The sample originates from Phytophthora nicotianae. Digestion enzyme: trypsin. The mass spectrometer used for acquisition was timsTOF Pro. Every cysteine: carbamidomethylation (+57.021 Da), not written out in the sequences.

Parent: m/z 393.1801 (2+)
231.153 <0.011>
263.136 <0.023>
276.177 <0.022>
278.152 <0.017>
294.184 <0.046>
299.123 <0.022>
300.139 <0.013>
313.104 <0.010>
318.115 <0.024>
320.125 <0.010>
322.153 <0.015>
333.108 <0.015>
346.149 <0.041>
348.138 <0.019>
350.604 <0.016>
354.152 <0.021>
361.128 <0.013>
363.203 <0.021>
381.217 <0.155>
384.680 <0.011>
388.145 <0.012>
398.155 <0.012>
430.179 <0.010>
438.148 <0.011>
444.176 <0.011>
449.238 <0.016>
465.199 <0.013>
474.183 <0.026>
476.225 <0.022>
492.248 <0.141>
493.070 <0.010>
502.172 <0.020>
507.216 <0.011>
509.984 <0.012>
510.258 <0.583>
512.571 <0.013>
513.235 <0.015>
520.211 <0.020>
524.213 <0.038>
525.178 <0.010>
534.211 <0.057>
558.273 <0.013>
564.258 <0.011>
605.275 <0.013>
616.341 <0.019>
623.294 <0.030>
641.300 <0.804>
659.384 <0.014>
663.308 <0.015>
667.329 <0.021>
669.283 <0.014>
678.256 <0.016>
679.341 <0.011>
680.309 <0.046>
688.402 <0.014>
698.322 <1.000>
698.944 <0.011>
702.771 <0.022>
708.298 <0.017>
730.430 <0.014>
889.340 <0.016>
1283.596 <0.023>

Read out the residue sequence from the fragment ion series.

From precursor m/z 393.1801 and charge 2+, the neutral mass comes to 784.346 Da.

y ions in order from the C-terminus, measured from water plus a proton (19.018):
y2 294.184: +275.166 = a gap that may be F + K (this step gives no order)
y3 381.217: +87.033 = S
y4 510.258: +129.041 = E
y5 641.300: +131.042 = M
y6 698.322: +57.022 = G
What remains between the final y ion and the whole peptide (MH+)? 87.03 = S

The steps fix SGMES[275.166 Da], where a mass stands for residues that they leave open.

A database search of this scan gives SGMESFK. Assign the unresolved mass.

275.166: FK, 275.163 by calculation
Peptide mass: 784.343 Da (calculated).

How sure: 99%
Peaks accounted for:
ion	m/z
y6	698.322
y5	641.300
y4	510.258
y3	381.217
y4-H2O	492.248
y2	294.184
y6-H2O	680.309
y5-H2O	623.294
int. GME	318.115
y3-H2O	363.203